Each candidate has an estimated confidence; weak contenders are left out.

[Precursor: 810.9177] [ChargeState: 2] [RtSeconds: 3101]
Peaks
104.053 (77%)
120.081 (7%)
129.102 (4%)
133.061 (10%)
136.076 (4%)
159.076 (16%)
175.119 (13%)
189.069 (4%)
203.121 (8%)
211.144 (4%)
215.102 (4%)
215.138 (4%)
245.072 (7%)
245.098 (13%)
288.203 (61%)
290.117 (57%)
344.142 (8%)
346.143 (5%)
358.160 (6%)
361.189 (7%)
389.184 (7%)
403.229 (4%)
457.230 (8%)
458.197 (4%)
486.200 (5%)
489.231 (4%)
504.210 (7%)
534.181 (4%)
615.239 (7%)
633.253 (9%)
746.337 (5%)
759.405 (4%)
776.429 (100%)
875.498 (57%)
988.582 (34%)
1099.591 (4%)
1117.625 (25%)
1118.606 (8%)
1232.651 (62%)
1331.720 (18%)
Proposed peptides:
1. TGMVDEIVPLYDLR [firm]
Mods: none | Monoisotopic mass: 1619.8229 Da | Explained intensity: 90%
Fragment matches:
* 104.05 = imm M
* 136.08 = imm Y
* 159.08 = b2
* 175.12 = y1
* 189.07 = internal GM
* 211.14 = internal PL
* 215.10 = internal VD
* 288.20 = y2
* 290.12 = b3
* 344.14 = internal VDE
* 346.14 = internal MVD
* 358.16 = internal DEI
* 361.19 = a4
* 389.18 = b4
* 403.23 = y3
* 457.23 = internal VDEI
* 486.20 = b5-H2O
* 489.23 = internal PLYD
* 504.21 = b5
* 615.24 = b6-H2O
* 633.25 = b6
* 746.34 = b7
* 759.41 = y6-NH3
* 776.43 = y6
* 875.50 = y7
* 988.58 = y8
* 1117.63 = y9
* 1232.65 = y10
* 1331.72 = y11

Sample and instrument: Digestion protease: trypsin. Measured on Q Exactive HF (HCD).